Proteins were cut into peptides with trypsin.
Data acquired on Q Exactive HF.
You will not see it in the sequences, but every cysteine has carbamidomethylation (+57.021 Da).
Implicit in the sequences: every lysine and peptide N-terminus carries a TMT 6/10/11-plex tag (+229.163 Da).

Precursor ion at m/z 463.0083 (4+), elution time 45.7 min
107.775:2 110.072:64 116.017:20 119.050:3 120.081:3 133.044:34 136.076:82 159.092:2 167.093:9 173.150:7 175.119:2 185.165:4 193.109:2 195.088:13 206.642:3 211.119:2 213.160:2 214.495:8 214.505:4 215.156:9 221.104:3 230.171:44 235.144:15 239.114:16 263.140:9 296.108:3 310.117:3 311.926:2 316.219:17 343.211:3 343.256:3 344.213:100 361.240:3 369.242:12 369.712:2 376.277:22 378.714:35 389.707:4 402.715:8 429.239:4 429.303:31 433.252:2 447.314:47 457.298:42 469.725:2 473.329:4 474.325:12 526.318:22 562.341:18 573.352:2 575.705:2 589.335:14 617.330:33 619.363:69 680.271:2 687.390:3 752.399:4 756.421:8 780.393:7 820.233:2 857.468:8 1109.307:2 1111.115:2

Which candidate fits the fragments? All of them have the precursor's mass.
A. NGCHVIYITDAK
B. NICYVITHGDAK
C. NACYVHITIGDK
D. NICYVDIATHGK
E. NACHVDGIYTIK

B, i.e. NICYVITHGDAK. b and y ions matched to peaks: 4 for A, 12 for B, 2 for C, 5 for D and 2 for E.

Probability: 0.99
Fragment matches:
110.072 imm. H
133.044 imm. C(cam)
136.076 imm. Y
167.093 internal HG-28
185.165 internal VI-28
195.088 internal HG
211.119 internal TH-28
213.160 internal VI
221.104 internal TH-18
230.171 whole tag
235.144 internal YV-28
239.114 internal TH
263.140 internal YV
310.117 internal HGD
316.219 a1
344.213 b1
369.712 y5-18^2
376.277 y1
378.714 y5^2
429.239 y6^2
429.303 a2
447.314 y2
457.298 b2
562.341 y3
589.335 a3
617.330 b3
619.363 y4
752.399 a4
756.421 y5
780.393 b4
857.468 y6